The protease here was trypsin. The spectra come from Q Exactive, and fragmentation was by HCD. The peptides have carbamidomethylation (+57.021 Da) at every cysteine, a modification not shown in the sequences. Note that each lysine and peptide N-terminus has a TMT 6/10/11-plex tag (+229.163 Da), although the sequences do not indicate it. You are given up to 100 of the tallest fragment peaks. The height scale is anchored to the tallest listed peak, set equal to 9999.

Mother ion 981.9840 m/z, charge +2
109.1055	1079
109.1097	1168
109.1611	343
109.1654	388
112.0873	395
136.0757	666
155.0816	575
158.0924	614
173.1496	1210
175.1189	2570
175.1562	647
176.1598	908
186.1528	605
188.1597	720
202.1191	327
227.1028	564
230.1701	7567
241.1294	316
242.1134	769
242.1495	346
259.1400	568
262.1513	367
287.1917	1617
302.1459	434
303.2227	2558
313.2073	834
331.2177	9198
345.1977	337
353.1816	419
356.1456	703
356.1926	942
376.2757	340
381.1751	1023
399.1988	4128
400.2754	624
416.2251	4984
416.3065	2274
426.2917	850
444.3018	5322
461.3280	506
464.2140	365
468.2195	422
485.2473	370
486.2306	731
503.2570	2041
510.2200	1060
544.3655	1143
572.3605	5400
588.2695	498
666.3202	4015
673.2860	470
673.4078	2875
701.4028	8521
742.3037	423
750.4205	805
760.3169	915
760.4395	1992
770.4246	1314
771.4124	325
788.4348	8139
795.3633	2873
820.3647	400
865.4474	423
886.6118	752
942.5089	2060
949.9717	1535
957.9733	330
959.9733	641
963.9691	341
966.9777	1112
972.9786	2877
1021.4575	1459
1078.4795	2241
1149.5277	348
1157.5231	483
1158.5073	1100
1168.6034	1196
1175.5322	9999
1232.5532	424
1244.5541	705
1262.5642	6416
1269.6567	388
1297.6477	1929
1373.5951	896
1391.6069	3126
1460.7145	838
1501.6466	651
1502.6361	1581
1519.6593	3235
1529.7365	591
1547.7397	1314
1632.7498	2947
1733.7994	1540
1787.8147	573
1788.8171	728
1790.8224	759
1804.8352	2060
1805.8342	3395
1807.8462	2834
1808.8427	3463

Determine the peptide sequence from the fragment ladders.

The 2+ precursor at m/z 981.9840 corresponds to a neutral mass of 1961.953 Da.

The y ions, taken from the C-terminus, build up from water plus a proton (19.018):
y1 175.1189: +156.1011 = R
y2 262.1513: +87.0324 = S
y4 416.2251: +154.0738 = a mass that would fit G + P
y5 503.2570: +87.0319 = S
y6 666.3202: +163.0632 = Y
y7 795.3633: +129.0431 = E
y9 1021.4575: +226.0942 = a mass that would fit E + P
y10 1078.4795: +57.0220 = G
y11 1175.5322: +97.0527 = P
y12 1262.5642: +87.0320 = S
y13 1391.6069: +129.0427 = E
y14 1519.6593: +128.0524 = Q
y15 1632.7498: +113.0905 = L/I
Step from the last y ion to MH+: 330.21 = T with the terminal +229.16

The b ions, taken from the N-terminus, build up from a proton (1.007):
b1 331.2177: +330.2104 = T with the terminal +229.16
b2 444.3018: +113.0841 = L/I
b3 572.3605: +128.0587 = Q
b4 701.4028: +129.0423 = E
b5 788.4348: +87.0320 = S
b7 942.5089: +154.0741 = a mass that would fit G + P
b9 1168.6034: +226.0945 = a mass that would fit E + P
b10 1297.6477: +129.0443 = E
b11 1460.7145: +163.0668 = Y
b12 1547.7397: +87.0252 = S

Reading, N- to C-terminus: TLQESPG<226.0945>EYS<154.0738>SR (unresolved stretches are given as masses). Each L may be isoleucine.

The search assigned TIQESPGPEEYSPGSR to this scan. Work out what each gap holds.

The gap of 226.0945 is PE, calculated 226.095.
The gap of 154.0738 is PG, calculated 154.074.
Peptide mass: 1961.953 Da (calculated).

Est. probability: 0.99
Explained peaks: 112.0873 [R-NH3 immonium], 136.0757 [Y immonium], 155.0816 [int PG], 158.0924 [y1-NH3], 175.1189 [y1], 227.1028 [int PE], 230.1701 [intact tag], 242.1134 [int SPG], 242.1495 [int IQ], 262.1513 [y2], 302.1459 [y3-NH3], 303.2227 [a1], 331.2177 [b1], 356.1456 [int PEE], 381.1751 [int PGPE], 399.1988 [y4-NH3], 416.2251 [y4], 416.3065 [a2], 426.2917 [b2-H2O], 444.3018 [b2], 485.2473 [y5-H2O], 486.2306 [y5-NH3], 503.2570 [y5], 510.2200 [int PGPEE], 544.3655 [a3], 572.3605 [b3], 588.2695 [y11^2+], 666.3202 [y6], 673.2860 [int PGPEEY], 673.4078 [a4], 701.4028 [b4], 760.4395 [a5], 770.4246 [b5-H2O], 771.4124 [b5-NH3], 788.4348 [b5], 795.3633 [y7], 942.5089 [b7], 972.9786 [precursor-H2O^2+], 1021.4575 [y9], 1078.4795 [y10], 1157.5231 [y11-H2O], 1158.5073 [y11-NH3], 1168.6034 [b9], 1175.5322 [y11], 1244.5541 [y12-H2O], 1262.5642 [y12], 1269.6567 [a10], 1297.6477 [b10], 1373.5951 [y13-H2O], 1391.6069 [y13], 1460.7145 [b11], 1501.6466 [y14-H2O], 1502.6361 [y14-NH3], 1519.6593 [y14], 1529.7365 [b12-H2O], 1547.7397 [b12], 1632.7498 [y15]